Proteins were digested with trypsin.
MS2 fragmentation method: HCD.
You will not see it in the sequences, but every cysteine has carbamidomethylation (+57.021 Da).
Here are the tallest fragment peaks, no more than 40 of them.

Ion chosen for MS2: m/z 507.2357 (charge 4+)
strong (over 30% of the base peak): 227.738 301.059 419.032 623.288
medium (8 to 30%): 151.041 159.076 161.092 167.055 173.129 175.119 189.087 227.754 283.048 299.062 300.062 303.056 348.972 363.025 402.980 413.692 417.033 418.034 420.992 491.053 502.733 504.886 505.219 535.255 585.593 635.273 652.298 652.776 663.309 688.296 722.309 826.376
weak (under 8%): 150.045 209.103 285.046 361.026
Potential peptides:
1. ASLELHAATASDHSSSGNDR (0.90)
Molecular formula: C80H128N28O34; Calculated mass: 2024.9148 Da; Explained intensity: 26%; Bonds covered: 9 of 19; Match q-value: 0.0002; Order not shown by the fragments: E4-L5, A8-H13, S15-D19
Peak identities:
ion	m/z
b2	159.08
y1	175.12
p-H2O++++	502.73
y15+++	504.89
y15+++ M+1	505.22
y17+++	585.59
y18+++	623.29
y6	635.27
y19+++	652.30
y13++	652.78
y14++	688.30
y7	722.31